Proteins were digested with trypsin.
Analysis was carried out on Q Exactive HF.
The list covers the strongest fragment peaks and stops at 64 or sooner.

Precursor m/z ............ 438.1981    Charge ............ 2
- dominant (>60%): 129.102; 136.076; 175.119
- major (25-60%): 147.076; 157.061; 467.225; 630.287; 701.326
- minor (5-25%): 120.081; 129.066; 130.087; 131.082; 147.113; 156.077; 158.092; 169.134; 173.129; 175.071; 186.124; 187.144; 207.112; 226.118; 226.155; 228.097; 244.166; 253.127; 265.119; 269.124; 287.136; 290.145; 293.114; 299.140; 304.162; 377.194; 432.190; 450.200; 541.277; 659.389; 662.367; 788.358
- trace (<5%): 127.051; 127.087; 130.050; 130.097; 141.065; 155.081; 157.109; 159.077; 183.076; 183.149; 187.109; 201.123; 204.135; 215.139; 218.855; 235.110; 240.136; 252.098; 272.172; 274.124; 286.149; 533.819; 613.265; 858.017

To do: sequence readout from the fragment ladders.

Given a precursor m/z of 438.1981 and a charge of 2+, the neutral mass equals 874.382 Da.

With water plus a proton (19.018) as the starting point, the y ladder from the C-terminus reads:
y1 175.119: +156.101 = R
y2 304.162: +129.043 = E
y3 467.225: +163.063 = Y
y4 630.287: +163.062 = Y
y5 701.326: +71.039 = A
y6 788.358: +87.032 = S
From: last y ion; to: whole peptide (MH+); difference: 87.03 = S

Sequence matched: SSAYYER (theoretical mass 874.382 Da).

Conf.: firm
Assignments: SA-CO internal 131.082, Y immonium 136.076, SA-H2O internal 141.065, a2 147.076, b2-H2O 157.061, y1-H2O 157.109, y1-NH3 158.092, SA internal 159.077, b2 175.071, y1 175.119, b3-H2O 228.097, YE-CO internal 265.119, y2-H2O 286.149, y2-NH3 287.136, YE internal 293.114, y2 304.162, y3-NH3 450.200, y3 467.225, y4-NH3 613.265, y4 630.287, y5 701.326, y6 788.358